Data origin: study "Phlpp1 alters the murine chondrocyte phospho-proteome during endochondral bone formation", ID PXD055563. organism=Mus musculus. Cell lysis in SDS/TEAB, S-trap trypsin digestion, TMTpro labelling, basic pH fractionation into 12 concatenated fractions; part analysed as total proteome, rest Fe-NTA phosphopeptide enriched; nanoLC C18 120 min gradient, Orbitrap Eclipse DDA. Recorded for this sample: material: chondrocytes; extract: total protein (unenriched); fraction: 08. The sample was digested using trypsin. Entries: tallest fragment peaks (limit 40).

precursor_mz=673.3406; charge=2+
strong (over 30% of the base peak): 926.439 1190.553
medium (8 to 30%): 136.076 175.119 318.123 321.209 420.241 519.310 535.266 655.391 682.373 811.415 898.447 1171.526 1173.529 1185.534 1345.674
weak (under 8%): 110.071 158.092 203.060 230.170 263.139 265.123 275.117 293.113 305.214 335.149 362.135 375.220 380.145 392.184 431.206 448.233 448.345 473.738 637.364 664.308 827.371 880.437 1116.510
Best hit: [+304.2071]-DVYESLC[+57.0215]R
Chance of being right: 0.99
Mods: a TMTpro tag on the N-terminus and carbamidomethylation on C7 | Molecular formula: C51[13C]7H93N13[15N]2O19S | Calculated monoisotopic mass: 1344.6668 Da | Mass error: -0.1 ppm | Explained intensity: 52% | Backbone bonds with an ion: 7 of 7 | Protein: Prolyl 4-hydroxylase subunit alpha-2 (P4ha2, Q60716) | Protein's organism: Mus musculus | Residues the ladder does not order: none
Explained peaks:
| m/z | ion |
|---|---|
| 175.119 | y1 |
| 335.149 | y2 |
| 448.233 | y3 |
| 535.266 | y4 |
| 664.308 | y5 |
| 827.371 | y6 |
| 926.439 | y7 |
| 420.241 | b1 |
| 519.310 | b2 |
| 682.373 | b3 |
| 811.415 | b4 |
| 898.447 | b5 |
| 158.092 | y1-NH3 |
| 318.123 | y2-NH3 |
| 431.206 | y3-NH3 |
| 880.437 | b5-H2O |
| 1345.674 | p |
| 263.139 | internal VY |
| 293.113 | internal YE |
| 362.135 | internal YES-H2O |
| 380.145 | internal YES |
| 392.184 | internal VYE |
| 136.076 | imm Y |
| 305.214 | intact tag |